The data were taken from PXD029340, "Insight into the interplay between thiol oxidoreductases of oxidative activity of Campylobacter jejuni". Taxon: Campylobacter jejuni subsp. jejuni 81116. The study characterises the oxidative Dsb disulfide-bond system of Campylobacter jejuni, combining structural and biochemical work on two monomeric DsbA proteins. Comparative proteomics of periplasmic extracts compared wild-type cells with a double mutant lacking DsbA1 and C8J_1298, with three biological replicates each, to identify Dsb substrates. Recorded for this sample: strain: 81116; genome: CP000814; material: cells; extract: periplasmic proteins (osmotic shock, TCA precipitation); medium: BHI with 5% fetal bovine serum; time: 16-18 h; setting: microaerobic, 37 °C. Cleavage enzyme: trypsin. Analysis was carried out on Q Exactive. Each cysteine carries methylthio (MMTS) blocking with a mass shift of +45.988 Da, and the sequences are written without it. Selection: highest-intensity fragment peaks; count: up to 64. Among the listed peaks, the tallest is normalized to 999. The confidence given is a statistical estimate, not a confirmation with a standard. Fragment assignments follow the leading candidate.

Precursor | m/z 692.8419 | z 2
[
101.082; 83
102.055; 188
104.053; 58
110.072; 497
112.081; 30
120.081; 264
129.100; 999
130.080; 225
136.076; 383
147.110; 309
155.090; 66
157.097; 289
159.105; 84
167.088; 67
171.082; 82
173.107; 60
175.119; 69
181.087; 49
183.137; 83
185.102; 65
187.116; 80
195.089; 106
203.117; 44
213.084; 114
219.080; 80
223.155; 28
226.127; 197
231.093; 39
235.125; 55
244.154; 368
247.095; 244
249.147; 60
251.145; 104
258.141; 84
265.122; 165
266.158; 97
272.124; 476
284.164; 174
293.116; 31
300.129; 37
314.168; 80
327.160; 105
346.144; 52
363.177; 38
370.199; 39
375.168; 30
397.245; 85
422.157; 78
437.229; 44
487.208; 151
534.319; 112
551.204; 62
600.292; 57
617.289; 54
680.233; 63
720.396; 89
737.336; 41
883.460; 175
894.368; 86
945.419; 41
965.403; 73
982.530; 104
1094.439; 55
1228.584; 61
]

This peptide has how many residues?
The peptide has 11 residues.

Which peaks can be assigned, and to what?
147.110 y1 | 534.319 y4 | 720.396 y5 | 883.460 y6 | 982.530 y7 | 1228.584 y9 | 157.097 b2 | 272.124 b3 | 129.100 a2 | 346.144 internal-VDM | 437.229 internal-WHL | 487.208 internal-YWH | 600.292 internal-YWHL | 104.053 imm. M | 110.072 imm. H | 136.076 imm. Y

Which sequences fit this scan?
{"GVDMVYWHLHK": "99%"}

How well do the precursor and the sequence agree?
The m/z should be 692.8452 in theory, so the error is -4.7 ppm.

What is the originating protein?
Modulator of drug activity B (mdaB, A0AAX2M0A0), residues 157 to 167 (shared; other genes: 21).

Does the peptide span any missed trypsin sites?
Zero missed sites.

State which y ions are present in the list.
y1, y4, y5, y6, y7 and y9.